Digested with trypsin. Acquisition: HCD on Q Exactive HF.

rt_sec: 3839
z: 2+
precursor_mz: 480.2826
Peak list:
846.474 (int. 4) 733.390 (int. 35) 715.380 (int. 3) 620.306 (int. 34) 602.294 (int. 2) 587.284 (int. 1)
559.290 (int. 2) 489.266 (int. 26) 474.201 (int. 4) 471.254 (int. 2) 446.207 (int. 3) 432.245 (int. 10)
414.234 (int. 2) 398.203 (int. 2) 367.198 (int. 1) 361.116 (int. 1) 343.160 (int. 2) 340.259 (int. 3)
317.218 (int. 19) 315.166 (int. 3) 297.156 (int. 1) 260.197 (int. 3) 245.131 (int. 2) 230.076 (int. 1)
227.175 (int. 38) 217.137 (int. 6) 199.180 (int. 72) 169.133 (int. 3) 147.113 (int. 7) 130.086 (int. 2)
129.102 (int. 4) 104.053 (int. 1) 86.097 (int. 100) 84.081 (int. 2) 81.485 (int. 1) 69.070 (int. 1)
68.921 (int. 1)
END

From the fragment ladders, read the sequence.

Neutral precursor mass: 958.551 Da, from m/z 480.2826 at charge 2+.

Here is the y series, read from the C-terminus and starting from water plus a proton (19.018):
y1 147.113: +128.095 = K
y2 260.197: +113.084 = L/I
y3 317.218: +57.021 = G
y4 432.245: +115.027 = D
y5 489.266: +57.021 = G
y6 620.306: +131.040 = M
y7 733.390: +113.084 = L/I
y8 846.474: +113.084 = L/I
MH+ exceeds the last y ion by 113.08, corresponding to L/I

In the b series, reading runs from the N-terminus and begins at a proton (1.007):
b2 227.175: +226.168 = a mass that would fit L/I + L/I
b3 340.259: +113.084 = L/I

Answer: the peptide is LLIMGDGLK, with calculated mass 958.552 Da. The steps do not tell L from I, so the letters chosen there are not shown by the ladders.

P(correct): 99%
Marked peaks:
147.113,y1
260.197,y2
317.218,y3
432.245,y4
489.266,y5
620.306,y6
733.390,y7
367.198,y7²⁺
846.474,y8
227.175,b2
340.259,b3
129.102,y1-H2O
130.086,y1-NH3
414.234,y4-H2O
471.254,y5-H2O
602.294,y6-H2O
715.380,y7-H2O
199.180,a2
217.137,IM-CO internal
230.076,GDG internal
245.131,IM internal
343.160,GDGL internal
361.116,MGDG internal
84.081,K-NH3 immonium
86.097,L/I immonium
104.053,M immonium